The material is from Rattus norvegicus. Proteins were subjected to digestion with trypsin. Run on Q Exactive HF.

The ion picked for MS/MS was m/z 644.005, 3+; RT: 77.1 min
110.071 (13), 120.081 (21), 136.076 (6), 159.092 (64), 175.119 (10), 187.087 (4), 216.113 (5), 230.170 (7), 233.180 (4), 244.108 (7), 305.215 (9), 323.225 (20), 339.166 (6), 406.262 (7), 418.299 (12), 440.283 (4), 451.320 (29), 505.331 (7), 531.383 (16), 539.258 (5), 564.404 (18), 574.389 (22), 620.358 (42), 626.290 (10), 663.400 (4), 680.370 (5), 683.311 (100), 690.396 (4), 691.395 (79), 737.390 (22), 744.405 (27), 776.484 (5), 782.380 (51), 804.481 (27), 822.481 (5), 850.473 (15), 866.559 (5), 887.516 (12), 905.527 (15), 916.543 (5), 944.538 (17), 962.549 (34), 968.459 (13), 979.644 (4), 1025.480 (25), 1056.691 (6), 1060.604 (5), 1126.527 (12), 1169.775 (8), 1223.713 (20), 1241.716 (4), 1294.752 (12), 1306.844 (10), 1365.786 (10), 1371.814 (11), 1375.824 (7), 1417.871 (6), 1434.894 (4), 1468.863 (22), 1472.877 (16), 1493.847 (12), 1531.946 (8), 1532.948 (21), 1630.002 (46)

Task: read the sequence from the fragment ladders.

Neutral precursor mass: 1928.993 Da, from m/z 644.005 at charge 3+.

y series, reading in from the C-terminus, initial value water plus a proton (19.018):
y1 175.119: +156.101 = R
y? 539.258: +364.139 = an open gap
y? 626.290: +87.032 = S
y? 683.311: +57.021 = G
y? 782.380: +99.069 = V
y? 968.459: +186.079 = W
y? 1025.480: +57.021 = G
y? 1126.527: +101.047 = T
Delta (MH+ - last y): 803.47 = an open gap

b ladder, starting at 1.007 for a proton, read from the N-terminus:
b1 406.262: +405.255 = T with the terminal +304.21
b2 505.331: +99.069 = V
b3 620.358: +115.027 = D
b4 691.395: +71.037 = A
b5 804.481: +113.086 = L/I
b6 905.527: +101.046 = T
b7 962.549: +57.022 = G

These singly charged ions give only part of the sequence: [TMTpro]-TVDALTGWVGS(364.139 Da)R. L stands for leucine or isoleucine, which have the same mass.

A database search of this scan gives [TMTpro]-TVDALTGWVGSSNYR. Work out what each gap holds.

The gap of 364.139 is SNY, calculated 364.138.
Total: 1928.992 Da calculated, 1928.993 Da from the precursor.

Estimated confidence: 0.99
Peak annotations:
mz,ion
175.119,y_1+
539.258,y_4+
626.290,y_5+
683.311,y_6+
782.380,y_7+
968.459,y_8+
1025.480,y_9+
1126.527,y_10+
406.262,b_1+
505.331,b_2+
620.358,b_3+
691.395,b_4+
804.481,b_5+
905.527,b_6+
962.549,b_7+
887.516,b_6-H2O+
944.538,b_7-H2O+
663.400,a_4+
776.484,a_5+
216.113,internal GW-CO
244.108,internal GW
136.076,imm(Y)
159.092,imm(W)
305.215,whole tag